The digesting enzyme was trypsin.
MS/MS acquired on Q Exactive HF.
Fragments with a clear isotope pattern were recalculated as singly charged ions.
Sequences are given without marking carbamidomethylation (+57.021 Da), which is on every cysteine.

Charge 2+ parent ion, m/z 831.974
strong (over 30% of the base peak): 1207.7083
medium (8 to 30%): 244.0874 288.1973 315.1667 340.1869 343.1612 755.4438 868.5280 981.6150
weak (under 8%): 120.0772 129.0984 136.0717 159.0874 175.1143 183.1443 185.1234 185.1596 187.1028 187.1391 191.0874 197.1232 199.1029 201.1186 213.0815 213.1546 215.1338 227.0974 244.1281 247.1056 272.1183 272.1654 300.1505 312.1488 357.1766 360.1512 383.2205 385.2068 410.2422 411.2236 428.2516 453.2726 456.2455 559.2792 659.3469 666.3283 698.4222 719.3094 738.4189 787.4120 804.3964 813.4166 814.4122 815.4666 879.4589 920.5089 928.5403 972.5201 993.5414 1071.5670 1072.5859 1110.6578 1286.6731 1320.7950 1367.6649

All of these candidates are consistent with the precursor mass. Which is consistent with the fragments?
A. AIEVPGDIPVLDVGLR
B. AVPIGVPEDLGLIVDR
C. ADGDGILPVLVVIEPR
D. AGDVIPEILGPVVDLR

It is D, AGDVIPEILGPVVDLR.

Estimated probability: 0.99
Fragment ions:
315.17,a4
340.19,int IPE
343.16,b4
385.21,int GDVI
411.22,int PVVD
428.25,a5
453.27,int IPEI
456.25,b5
698.42,y6
738.42,y7-17
755.44,y7
868.53,y8
981.62,y9
1110.66,y10
1207.71,y11
1320.80,y12